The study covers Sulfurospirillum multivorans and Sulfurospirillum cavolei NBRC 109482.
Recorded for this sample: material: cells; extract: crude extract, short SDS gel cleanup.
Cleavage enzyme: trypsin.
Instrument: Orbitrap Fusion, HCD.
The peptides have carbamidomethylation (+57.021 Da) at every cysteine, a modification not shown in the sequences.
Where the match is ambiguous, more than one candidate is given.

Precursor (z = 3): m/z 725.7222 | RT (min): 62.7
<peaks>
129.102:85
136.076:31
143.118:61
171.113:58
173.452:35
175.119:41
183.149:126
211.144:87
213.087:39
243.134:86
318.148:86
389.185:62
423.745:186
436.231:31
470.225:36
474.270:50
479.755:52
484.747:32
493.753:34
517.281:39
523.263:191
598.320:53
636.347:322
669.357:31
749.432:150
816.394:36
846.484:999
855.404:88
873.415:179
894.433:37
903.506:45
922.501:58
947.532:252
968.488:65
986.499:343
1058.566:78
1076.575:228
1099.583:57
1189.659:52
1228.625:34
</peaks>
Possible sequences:
1. GLM(ox)AKPDGSIIETPIISNFR, 99%
Modified residues: oxidation on M3; Elemental formula: C96H159N25O30S; Monoisotopic mass: 2174.1405 Da; Precursor error: +1.9 ppm; Bond coverage: 14 of 19; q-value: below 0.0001; From protein: DNA-directed RNA polymerase subunit beta' (rpoC, A0AA86AKX5); Protein positions: 731-750; Organism: Sulfurospirillum multivorans; Observed mass: 2174.145 Da
Identified fragments: 846.484 -> y7; 986.499 -> b10; 636.347 -> y5; 947.532 -> y8; 1076.575 -> y9; 523.263 -> y4; 423.745 -> y7^2; 873.415 -> b9; 749.432 -> y6; 183.149 -> internal PI-28; 855.404 -> b9-18; 211.144 -> internal PI; 318.148 -> b3; 243.134 -> internal IE; 1058.566 -> y9-18; 968.488 -> b10-18; 389.185 -> b4; 143.118 -> a2; 922.501 -> b10-64; 171.113 -> b2; 1099.583 -> b11; 1189.659 -> y10; 474.270 -> y8^2; 175.119 -> y1; 213.087 -> internal PD; 517.281 -> b5; 470.225 -> internal PDGSI; 493.753 -> b10^2; 1228.625 -> b12; 484.747 -> b10-18^2; 436.231 -> y3